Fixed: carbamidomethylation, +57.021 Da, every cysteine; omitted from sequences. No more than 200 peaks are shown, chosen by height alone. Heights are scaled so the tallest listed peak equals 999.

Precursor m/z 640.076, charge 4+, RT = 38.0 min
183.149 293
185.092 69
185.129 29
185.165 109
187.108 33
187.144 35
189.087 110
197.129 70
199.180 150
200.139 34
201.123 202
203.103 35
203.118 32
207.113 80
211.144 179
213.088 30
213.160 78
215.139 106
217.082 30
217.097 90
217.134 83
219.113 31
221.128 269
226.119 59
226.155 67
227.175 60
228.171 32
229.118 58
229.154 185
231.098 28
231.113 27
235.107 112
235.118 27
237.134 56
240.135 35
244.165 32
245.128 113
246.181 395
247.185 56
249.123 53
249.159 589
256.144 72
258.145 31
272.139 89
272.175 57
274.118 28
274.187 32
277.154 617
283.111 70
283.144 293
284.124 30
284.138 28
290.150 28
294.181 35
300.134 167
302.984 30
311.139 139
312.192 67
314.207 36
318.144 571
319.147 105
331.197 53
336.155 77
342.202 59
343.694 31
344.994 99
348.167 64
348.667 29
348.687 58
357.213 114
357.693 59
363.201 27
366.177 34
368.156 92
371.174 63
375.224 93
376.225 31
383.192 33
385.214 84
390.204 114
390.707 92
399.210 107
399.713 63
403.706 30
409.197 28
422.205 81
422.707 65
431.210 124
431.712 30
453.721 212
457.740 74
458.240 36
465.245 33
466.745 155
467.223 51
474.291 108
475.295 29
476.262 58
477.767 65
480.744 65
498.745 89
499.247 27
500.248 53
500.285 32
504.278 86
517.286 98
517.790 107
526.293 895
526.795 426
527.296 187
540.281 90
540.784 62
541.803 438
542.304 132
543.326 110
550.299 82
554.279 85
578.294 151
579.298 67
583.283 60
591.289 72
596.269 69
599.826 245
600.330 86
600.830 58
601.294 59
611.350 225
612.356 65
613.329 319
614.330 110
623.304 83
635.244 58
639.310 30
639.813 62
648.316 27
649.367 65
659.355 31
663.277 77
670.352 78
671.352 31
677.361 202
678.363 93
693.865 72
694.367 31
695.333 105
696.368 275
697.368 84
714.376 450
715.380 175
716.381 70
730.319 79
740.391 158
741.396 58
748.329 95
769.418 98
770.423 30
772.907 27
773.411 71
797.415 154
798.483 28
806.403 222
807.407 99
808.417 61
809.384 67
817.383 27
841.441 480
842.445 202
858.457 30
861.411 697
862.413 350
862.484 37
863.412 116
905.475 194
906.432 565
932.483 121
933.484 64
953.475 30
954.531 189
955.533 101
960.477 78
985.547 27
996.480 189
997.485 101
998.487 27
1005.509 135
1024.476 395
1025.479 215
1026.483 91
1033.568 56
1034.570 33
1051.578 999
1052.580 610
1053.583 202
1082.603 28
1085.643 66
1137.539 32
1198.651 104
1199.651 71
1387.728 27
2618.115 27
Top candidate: ILRDDTM[+15.9949]YFSTFPLTEHVEVK
Probability correct: 99%
PTMs: oxidation on M7 | Calculated monoisotopic mass: 2556.2570 Da | Cleavages seen: 15 of 20 | From protein: Cell Wall Hydrolase (sleB_2, C7GA10) | Taxon: Roseburia intestinalis | Measured neutral mass: 2556.275 Da | Stretches of unproven order: R3-D5, S10-T11, V20-K21
Peak identities: 1051.578 = y9; 526.293 = y9^2+; 861.411 = b7; 1052.580 = y9 M+1; 318.144 = internal FST-H2O; 841.441 = y7; 714.376 = b6; 526.795 = y9^2+ M+1; 1024.476 = b8; 246.181 = y2; 862.413 = b7 M+1; 613.329 = b5; 283.144 = internal YF-CO; 183.149 = internal PL-CO; 696.368 = b6-H2O; 221.128 = internal TF-CO; 599.826 = y10^2+; 611.350 = y5; 1025.479 = b8 M+1; 1053.583 = y9 M+2; 677.361 = internal PLTEHV; 201.123 = internal VE-CO; 842.445 = y7 M+1; 954.531 = y8; 996.480 = a8; 527.296 = y9^2+ M+2; 229.154 = y2-NH3; 211.144 = internal PL; 715.380 = b6 M+1; 740.391 = y6; 797.415 = b7-CH4SO; 578.294 = internal PLTEH; 199.180 = a2; 311.139 = internal YF; 431.210 = b7^2+; 863.412 = b7 M+2; 357.213 = y3-H2O; 245.128 = internal FP; 235.107 = internal FS; 614.330 = b5 M+1; 189.087 = internal ST; 474.291 = y4; 517.790 = y9-H2O^2+ M+1; 215.139 = internal LT; 695.333 = b17^3+; 319.147 = internal FST-H2O M+1; 1198.651 = y10; 997.485 = a8 M+1; 955.533 = y8 M+1; 517.286 = y9-H2O^2+; 375.224 = y3; 678.363 = internal PLTEHV M+1; 368.156 = internal TEH; 1026.483 = b8 M+2; 217.097 = internal FS-H2O; 600.330 = y10^2+ M+1; 697.368 = b6-H2O M+1; 217.134 = internal FP-CO; 422.205 = b7-H2O^2+; 207.113 = internal FS-CO; 960.477 = b8-CH4SO; 336.155 = internal FST; 693.865 = y12^2+; 1199.651 = y10 M+1; 197.129 = internal LT-H2O; 716.381 = b6 M+2; 579.298 = internal PLTEH M+1; 312.192 = internal PLT; 477.767 = y8^2+; 422.707 = b7-H2O^2+ M+1; 612.356 = y5 M+1; 348.167 = internal EHV-H2O; 227.175 = b2; 357.693 = b6^2+; 229.118 = internal VE; 348.687 = b6-H2O^2+; 741.396 = y6 M+1; 600.830 = y10^2+ M+2; 247.185 = y2 M+1; 237.134 = internal HV; 1033.568 = y9-H2O; 249.123 = internal TF; 500.248 = internal LRDD; 467.223 = internal TEHV; 294.181 = internal PLT-H2O; 203.103 = internal TE-CO; 187.144 = internal LT-CO; 366.177 = internal EHV; 465.245 = internal HVEV; 1034.570 = y9-H2O M+1; 228.171 = y2-H2O; 376.225 = y3 M+1; 694.367 = y12^2+ M+1; 217.082 = internal DT; 213.088 = internal TE-H2O; 431.712 = b7^2+ M+1; 475.295 = y4 M+1; 231.098 = internal TE; 231.113 = internal TF-H2O; 998.487 = a8 M+2

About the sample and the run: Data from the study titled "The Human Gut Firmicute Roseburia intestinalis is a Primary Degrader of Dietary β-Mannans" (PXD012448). The analysed material came from Roseburia intestinalis L1-82. Sample details: strain: L1-82; genome: PRJNA30005; medium: YCFA with 0.5% acetylated galactoglucomannan; time: mid-exponential phase. Digestion was done with trypsin. Instrument and fragmentation method: Q Exactive, HCD.